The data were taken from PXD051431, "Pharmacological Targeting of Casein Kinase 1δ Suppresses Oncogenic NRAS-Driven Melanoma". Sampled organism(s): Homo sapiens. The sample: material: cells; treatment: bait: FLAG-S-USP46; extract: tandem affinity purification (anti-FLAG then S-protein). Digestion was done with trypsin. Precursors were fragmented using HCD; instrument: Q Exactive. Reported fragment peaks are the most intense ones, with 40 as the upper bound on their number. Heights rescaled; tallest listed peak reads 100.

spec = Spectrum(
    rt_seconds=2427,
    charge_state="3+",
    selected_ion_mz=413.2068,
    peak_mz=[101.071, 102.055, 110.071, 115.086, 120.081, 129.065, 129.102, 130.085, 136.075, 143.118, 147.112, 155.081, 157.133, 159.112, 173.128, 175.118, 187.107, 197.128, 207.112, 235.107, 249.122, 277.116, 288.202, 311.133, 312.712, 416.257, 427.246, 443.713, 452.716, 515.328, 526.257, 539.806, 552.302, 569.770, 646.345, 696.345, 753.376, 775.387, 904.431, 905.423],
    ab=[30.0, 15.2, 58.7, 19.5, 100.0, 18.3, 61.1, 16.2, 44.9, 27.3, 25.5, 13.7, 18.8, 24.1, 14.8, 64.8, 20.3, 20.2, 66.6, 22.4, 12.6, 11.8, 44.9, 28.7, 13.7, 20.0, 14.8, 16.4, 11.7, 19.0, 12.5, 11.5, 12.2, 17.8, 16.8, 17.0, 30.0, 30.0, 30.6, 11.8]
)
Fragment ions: {"immonium F": 120.08, "y1": 175.12, "y2": 288.20, "y7": 904.43, "y6": 775.39, "a2": 159.11, "b2": 187.11, "y9(2+)": 569.77, "y5": 646.35, "y7-H2O(2+)": 443.71, "immonium E": 102.06, "y8(2+)": 526.26, "y7(2+)": 452.72}
Best hit: VSFEEDDKIR [very high, 99%]
Modifications: none; Molecular formula: C53H84N14O20; Theoretical neutral mass: 1236.5986 Da; Precursor error: -0.0 ppm; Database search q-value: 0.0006; Source protein: Transmembrane 9 superfamily member 2 (TM9SF2, Q99805); Position in protein: 273-282; Protein's organism: Homo sapiens; Measured neutral mass: 1236.599 Da; Order not fixed by the main ion series: D6-K8